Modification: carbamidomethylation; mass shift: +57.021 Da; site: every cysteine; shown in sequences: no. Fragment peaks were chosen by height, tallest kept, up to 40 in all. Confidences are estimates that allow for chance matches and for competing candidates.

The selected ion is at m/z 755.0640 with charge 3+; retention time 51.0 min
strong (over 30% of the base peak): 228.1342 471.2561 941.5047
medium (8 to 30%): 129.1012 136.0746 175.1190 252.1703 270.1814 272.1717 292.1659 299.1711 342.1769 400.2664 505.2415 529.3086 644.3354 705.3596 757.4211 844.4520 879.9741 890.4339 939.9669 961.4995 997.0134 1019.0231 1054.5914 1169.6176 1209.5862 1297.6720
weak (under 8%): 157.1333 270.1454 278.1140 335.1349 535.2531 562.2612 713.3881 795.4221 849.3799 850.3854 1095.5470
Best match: (carb)-ALNYGIYKQDLPSLDEKPR - near certain
Elemental formula: C101H159N27O32 | Monoisotopic mass: 2262.1644 Da | Order not fixed by the main ion series: A1-L2, I6-Y7
Annotated peaks: 136.0746 (Y immonium), 175.1190 (y1), 228.1342 (b2), 272.1717 (y2), 278.1140 (int(NY)), 292.1659 (int(YK)), 335.1349 (int(NYG)), 342.1769 (b3), 400.2664 (y3), 471.2561 (y8(2+)), 505.2415 (b4), 529.3086 (y4), 535.2531 (int(YKQD)), 562.2612 (b5), 644.3354 (y5), 713.3881 (y12(2+)), 757.4211 (y6), 844.4520 (y7), 879.9741 (y15(2+)), 941.5047 (y8), 961.4995 (y16(2+)), 1054.5914 (y9), 1169.6176 (y10), 1209.5862 (b10), 1297.6720 (y11)

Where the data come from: The specimen is from Homo sapiens. Experimental condition: clinical group: histologically normal; time: adult; material: natural killer cells; extract: basic reversed-phase peptide fractionation; method: basic reversed-phase fractionation, LTQ Orbitrap Elite; fraction: 04. The fragments were produced by HCD.